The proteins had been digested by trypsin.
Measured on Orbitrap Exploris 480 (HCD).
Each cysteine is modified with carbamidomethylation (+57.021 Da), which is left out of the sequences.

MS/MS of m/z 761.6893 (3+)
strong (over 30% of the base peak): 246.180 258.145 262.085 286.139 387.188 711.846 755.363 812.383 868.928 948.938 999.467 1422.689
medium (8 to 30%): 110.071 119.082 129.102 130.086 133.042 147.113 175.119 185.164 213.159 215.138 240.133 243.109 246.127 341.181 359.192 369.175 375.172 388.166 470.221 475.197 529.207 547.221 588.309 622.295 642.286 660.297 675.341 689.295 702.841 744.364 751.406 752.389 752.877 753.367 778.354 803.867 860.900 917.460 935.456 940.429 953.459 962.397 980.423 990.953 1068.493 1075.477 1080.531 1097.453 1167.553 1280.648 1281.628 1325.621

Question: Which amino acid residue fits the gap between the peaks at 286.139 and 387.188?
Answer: For a gap of 101.049, the match is threonine (T), with residue mass 101.048.

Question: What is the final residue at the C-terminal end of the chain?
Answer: It is lysine (K).

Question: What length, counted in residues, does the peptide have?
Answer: It has 21 residues.

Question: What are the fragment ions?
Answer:
129.102  y1-H2O
130.086  y1-NH3
133.042  imm(C(cam))
147.113  y1
215.138  internal IT
246.180  y2
258.145  a3
262.085  internal TC
286.139  b3
359.192  a4
369.175  b4-H2O
387.188  b4
388.166  internal CLN
470.221  internal PGTVD
475.197  internal CLNS
529.207  b5-H2O
547.221  b5
642.286  b6-H2O
660.297  b6
702.841  y13-H2O²⁺
711.846  y13²⁺
751.406  y6
755.363  y14²⁺
803.867  y15-NH3²⁺
812.383  y15²⁺
868.928  y16²⁺
935.456  y8-H2O
940.429  b9-H2O
948.938  y17²⁺
953.459  y8
990.953  y18-NH3²⁺
999.467  y18²⁺
1068.493  y9
1167.553  y10
1325.621  y12
1422.689  y13

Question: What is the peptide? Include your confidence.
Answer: N[+0.9840]GITCLNSPGTVDSDYRGEVK 98%

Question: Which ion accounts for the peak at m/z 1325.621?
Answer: The peak at m/z 1325.621 is the ion y12, which here means the last 12 residues (GTVDSDYRGEVK), charge 1+.